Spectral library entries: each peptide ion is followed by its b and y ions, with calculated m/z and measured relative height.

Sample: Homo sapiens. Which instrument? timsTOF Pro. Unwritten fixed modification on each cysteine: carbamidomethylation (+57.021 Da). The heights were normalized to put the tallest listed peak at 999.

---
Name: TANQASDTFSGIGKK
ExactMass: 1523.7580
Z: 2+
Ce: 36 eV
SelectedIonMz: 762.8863
mass: [287.1350,332.2292,415.1936,445.3133,486.2307,502.3347,589.3668,688.2897,736.4352,789.3373,837.4829,952.5098,1039.5419,1110.5790,1193.5433,1238.6376,1352.6804]
h: [357,799,528,899,614,785,657,314,257,257,428,143,571,314,757,271,999]
assignment: ["b3","y3","b4","y4","b5","y5","y6","b7","y7","b8","y8","y9","y10","y11","b12","y12","y13"]

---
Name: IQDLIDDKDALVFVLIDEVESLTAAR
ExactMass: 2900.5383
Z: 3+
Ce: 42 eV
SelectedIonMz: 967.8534
mass: [317.1932,357.1768,418.2408,470.2609,471.2505,531.3250,564.2826,583.3450,618.3569,620.8246,670.3588,698.3719,743.8930,747.3995,793.4272,813.3989,846.4680,849.9693,906.5113,975.5106,1090.5375,1102.5941,1127.5579,1203.6216,1240.6420,1316.7056,1339.7103,1415.7740,1486.7788,1585.8472]
h: [635,375,458,697,104,780,999,489,500,780,645,114,458,728,531,343,822,552,479,489,728,104,94,229,697,614,562,219,593,239]
assignment: ["y3","b3","y4","b4","b8^2","y5","b10^2","b5","y6","b11^2","b12^2","b6","b13^2","y7","b14^2","b7","y8","b15^2","b16^2","y9","y10","y20^2","b10","y11","b11","y12","b12","y13","b13","b14"]

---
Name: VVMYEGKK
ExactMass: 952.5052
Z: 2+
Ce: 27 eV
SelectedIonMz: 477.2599
mass: [275.2078,332.2292,461.2718,624.3351,755.3756,854.4440]
h: [527,424,452,999,643,719]
assignment: ["y2","y3","y4","y5","y6","y7"]

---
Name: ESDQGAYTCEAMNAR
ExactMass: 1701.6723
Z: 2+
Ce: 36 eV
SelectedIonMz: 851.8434
mass: [246.1561,360.1990,460.1674,491.2395,517.1889,562.2766,588.2260,691.3192,751.2893,851.3499,852.3370,952.3975,1012.3677,1115.4608,1141.4103,1186.4979,1212.4474,1243.5194,1343.4878,1371.5780,1457.5308,1528.5679]
h: [349,577,291,306,155,519,422,286,247,238,184,402,150,999,97,107,53,179,97,223,44,369]
assignment: ["y2","y3","b4","y4","b5","y5","b6","y6","b7","y7","b8","y8","b9","y9","b10","y10","b11","y11","b12","y12","b13","b14"]

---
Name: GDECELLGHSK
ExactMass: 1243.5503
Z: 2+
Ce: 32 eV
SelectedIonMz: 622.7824
mass: [302.0983,371.2037,428.2252,462.1289,541.3093,591.1715,654.3933,704.2556,783.4359,817.3397,874.3611,943.4666,1011.4200,1072.5092,1098.4520]
h: [483,339,466,313,669,313,550,381,533,161,195,999,584,440,347]
assignment: ["b3","y3","y4","b4","y5","b5","y6","b6","y7","b7","b8","y8","b9","y9","b10"]

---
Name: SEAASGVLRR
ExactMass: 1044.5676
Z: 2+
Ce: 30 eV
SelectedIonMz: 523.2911
mass: [288.1190,444.3041,600.3940,687.4260,758.4631,871.4632]
h: [999,701,808,489,191,425]
assignment: ["b3","y3","y5","y6","y7","b9"]

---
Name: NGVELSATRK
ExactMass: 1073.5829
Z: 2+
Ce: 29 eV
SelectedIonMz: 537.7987
mass: [271.1401,400.1827,404.2616,475.2987,513.2667,562.3307,675.4148,804.4574,903.5258]
h: [815,103,218,528,218,264,999,712,103]
assignment: ["b3","b4","y3","y4","b5","y5","y6","y7","y8"]

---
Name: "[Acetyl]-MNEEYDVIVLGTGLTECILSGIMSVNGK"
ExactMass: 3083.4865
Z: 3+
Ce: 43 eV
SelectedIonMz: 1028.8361
mass: [288.1013,318.1772,417.1439,417.2456,504.2776,546.1865,635.3181,709.2498,748.4022,805.4236,824.2767,892.4557,918.9633,923.3452,975.5054,1005.5397,1025.0396,1036.4292,1118.6238,1135.4976,1248.5817,1278.6544,1305.6031,1334.6823,1407.6970,1621.8287,1678.8502]
h: [571,951,404,119,630,999,749,107,107,511,416,297,975,476,523,238,464,951,535,559,131,274,285,131,107,214,714]
assignment: ["b2","y3","b3","y4","y5","b4","y6","b5","y7","y8","b6","y9","y18^2","b7","y19^2","y10","y20^2","b8","y11","b9","b10","y12","b11","y25^2","y13","y15","y16"]

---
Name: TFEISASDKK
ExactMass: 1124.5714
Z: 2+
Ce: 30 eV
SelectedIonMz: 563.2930
mass: [249.1234,378.1660,390.2347,477.2667,491.2500,548.3038,635.3359,649.3192,748.4199,851.3781,877.4625,1024.5310]
h: [358,294,143,158,177,170,999,173,132,192,456,34]
assignment: ["b2","b3","y3","y4","b4","y5","y6","b6","y7","b8","y8","y9"]

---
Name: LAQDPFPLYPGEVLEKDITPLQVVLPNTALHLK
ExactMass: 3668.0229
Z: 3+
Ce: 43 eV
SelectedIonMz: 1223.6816
mass: [313.1870,428.2140,525.2667,672.3351,771.9719,879.0378,893.5203,1064.0541,1204.7412,1282.6859,1312.7548,1328.6521,1388.7622,1621.4154]
h: [999,384,602,538,602,717,115,960,243,679,295,115,307,359]
assignment: ["b3","b4","b5","b6","y14^2","y16^2","y8","b19^2","y11","b23^2","y24^2","b12","b25^2","y29^2"]

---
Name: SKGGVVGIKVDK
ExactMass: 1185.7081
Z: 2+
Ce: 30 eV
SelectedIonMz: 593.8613
mass: [216.1343,262.1397,273.1557,361.2082,429.2456,489.3031,528.3140,602.3872,659.4086,698.4196,758.4771,826.5145,857.5455,914.5670,925.5829,971.5884,1040.6099]
h: [784,520,215,446,421,743,272,173,586,520,999,281,206,264,173,900,413]
assignment: ["b2","y2","b3","y3","b5","y4","b6","y5","y6","b8","y7","b9","y8","y9","b10","y10","b11"]

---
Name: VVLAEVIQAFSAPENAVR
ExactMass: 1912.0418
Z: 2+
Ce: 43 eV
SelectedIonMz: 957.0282
mass: [312.2282,345.2245,383.2653,459.2674,512.3079,588.3100,611.3763,685.3628,724.4603,756.3999,843.4319,852.5189,923.5560,990.5003,1061.5375,1070.6245,1157.6565,1189.5961,1302.6801,1401.7485,1530.7911,1601.8282]
h: [98,274,235,113,367,171,465,999,235,274,284,230,235,274,539,166,98,676,113,157,59,250]
assignment: ["b3","y3","b4","y4","b5","y5","b6","y6","b7","y7","y8","b8","b9","y9","y10","b10","b11","y11","y12","y13","y14","y15"]

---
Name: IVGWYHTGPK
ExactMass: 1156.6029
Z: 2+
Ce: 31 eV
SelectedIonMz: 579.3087
mass: [213.1598,244.1656,270.1812,301.1870,402.2347,456.2605,539.2936,702.3569,756.3828,888.4363,945.4577,1044.5261]
h: [392,190,221,253,797,57,424,461,126,379,999,139]
assignment: ["b2","y2","b3","y3","y4","b4","y5","y6","b6","y7","y8","y9"]

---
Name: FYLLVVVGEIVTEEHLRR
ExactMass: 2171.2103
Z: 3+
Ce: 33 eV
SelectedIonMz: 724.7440
mass: [311.1390,424.2231,470.7516,537.3071,576.8278,581.3630,636.3755,669.8599,719.3940,735.4440,768.9283,818.4625,834.5124,875.0045,931.5466,940.4959,1013.0782,1462.8192]
h: [546,768,350,461,837,316,248,871,504,282,487,580,213,999,709,213,563,154]
assignment: ["b2","b3","y7^2","b4","y9^2","y4","b5","y11^2","y12^2","b6","y13^2","y14^2","b7","y15^2","y16^2","y7","y17^2","b13"]